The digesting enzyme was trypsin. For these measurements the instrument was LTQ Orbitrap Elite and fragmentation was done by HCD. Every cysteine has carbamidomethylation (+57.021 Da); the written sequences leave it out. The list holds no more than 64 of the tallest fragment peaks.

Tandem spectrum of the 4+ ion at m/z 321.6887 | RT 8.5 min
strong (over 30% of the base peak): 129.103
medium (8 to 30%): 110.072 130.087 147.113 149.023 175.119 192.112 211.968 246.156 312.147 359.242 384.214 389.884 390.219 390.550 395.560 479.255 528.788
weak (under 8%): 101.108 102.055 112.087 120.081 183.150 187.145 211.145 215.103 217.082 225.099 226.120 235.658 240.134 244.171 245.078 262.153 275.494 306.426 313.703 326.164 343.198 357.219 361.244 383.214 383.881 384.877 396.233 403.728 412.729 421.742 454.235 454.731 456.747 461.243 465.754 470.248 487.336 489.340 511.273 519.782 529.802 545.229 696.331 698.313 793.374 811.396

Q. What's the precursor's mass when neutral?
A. Neutral mass: 1282.726 Da; formula: (m/z − 1.00728) × 4.

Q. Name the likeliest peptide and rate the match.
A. VKVDESHKTIK (99%)

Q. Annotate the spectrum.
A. [(147.11, "y1"), (361.24, "y3"), (489.34, "y4"), (313.70, "y5++"), (357.22, "y6++"), (421.74, "y7++"), (479.26, "y8++"), (528.79, "y9++"), (395.56, "y10+++"), (129.10, "y1-H2O"), (130.09, "y1-NH3"), (470.25, "y8-H2O++"), (519.78, "y9-H2O++"), (211.15, "b2-NH3"), (343.20, "internal KVD"), (101.11, "Imm-K"), (102.06, "Imm-E"), (110.07, "Imm-H")]

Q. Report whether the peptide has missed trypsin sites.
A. Count: 2. Location: after K2 and K8.

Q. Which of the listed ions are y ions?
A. y1, y3, y4, y5, y6, y7, y8, y9 and y10.

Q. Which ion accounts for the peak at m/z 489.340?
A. The peak at m/z 489.340 belongs to y4, i.e. the last 4 residues (KTIK), charge 1+.

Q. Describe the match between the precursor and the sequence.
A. theoretical_mz=321.6884; error=+0.9 ppm.